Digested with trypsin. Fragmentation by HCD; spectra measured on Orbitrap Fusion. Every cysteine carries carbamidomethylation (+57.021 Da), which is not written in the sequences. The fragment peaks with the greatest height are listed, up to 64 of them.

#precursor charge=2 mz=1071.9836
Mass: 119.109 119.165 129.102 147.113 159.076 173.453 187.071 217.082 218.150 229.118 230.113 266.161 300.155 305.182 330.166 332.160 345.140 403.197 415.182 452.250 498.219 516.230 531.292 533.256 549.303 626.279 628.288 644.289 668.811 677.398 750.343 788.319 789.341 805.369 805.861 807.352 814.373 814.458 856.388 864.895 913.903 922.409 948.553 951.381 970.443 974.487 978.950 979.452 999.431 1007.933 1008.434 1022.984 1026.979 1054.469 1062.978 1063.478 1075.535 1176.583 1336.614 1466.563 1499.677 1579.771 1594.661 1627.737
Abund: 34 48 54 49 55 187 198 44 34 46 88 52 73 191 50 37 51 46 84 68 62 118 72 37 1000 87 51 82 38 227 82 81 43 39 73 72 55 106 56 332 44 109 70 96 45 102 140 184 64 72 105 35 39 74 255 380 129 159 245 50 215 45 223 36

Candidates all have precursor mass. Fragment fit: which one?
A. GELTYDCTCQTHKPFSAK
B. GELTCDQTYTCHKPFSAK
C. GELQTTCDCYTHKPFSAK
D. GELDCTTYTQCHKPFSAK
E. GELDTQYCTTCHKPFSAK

Option: E; peptide: GELDTQYCTTCHKPFSAK.

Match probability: 99%
Peak identities: 129.102 y1-H2O; 147.113 y1; 159.076 a2; 187.071 b2; 217.082 int(DT); 218.150 y2; 229.118 int(LD); 230.113 int(TQ); 266.161 int(HK); 300.155 b3; 305.182 y3; 330.166 int(LDT); 332.160 int(PFS); 345.140 int(DTQ); 403.197 int(PFSA); 415.182 b4; 452.250 y4; 498.219 b5-H2O; 516.230 b5; 531.292 y5-H2O; 549.303 y5; 626.279 b6-H2O; 644.289 b6; 668.811 y11 2+; 677.398 y6; 750.343 y12 2+; 789.341 b7-H2O; 805.369 y13-H2O 2+; 805.861 y13-NH3 2+; 807.352 b7; 814.373 y13 2+; 814.458 y7; 856.388 y14-NH3 2+; 864.895 y14 2+; 913.903 y15-NH3 2+; 922.409 y15 2+; 970.443 y16-NH3 2+; 974.487 y8; 978.950 y16 2+; 979.452 y16 2+ isotope; 1062.978 precursor-H2O 2+; 1063.478 precursor-NH3 2+; 1075.535 y9; 1176.583 y10; 1336.614 y11; 1466.563 b12; 1499.677 y12; 1594.661 b13; 1627.737 y13